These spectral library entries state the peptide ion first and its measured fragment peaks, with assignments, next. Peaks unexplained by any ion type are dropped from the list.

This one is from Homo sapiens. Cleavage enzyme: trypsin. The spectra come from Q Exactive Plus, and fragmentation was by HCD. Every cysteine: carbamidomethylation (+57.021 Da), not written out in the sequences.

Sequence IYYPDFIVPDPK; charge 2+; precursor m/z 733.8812
m=120.081 h=8.1 Imm-F; m=129.102 h=8.8 y1-H2O; m=136.075 h=69.0 Imm-Y; m=147.113 h=8.4 y1
m=213.086 h=8.5 PD internal; m=226.154 h=8.5 y2-H2O; m=244.165 h=100.0 y2; m=249.159 h=83.3 a2
m=277.154 h=82.6 b2; m=360.155 h=15.7 PDF internal; m=456.244 h=49.7 y4; m=473.239 h=20.4 PDFI internal
m=514.278 h=7.6 y9^2+; m=555.313 h=12.1 y5; m=572.305 h=26.6 PDFIV internal; m=595.803 h=5.9 y10^2+
m=668.396 h=5.9 y6; m=815.462 h=12.2 y7; m=930.486 h=9.3 y8; m=1027.544 h=60.3 y9
m=1190.609 h=14.5 y10
Certainty: 99%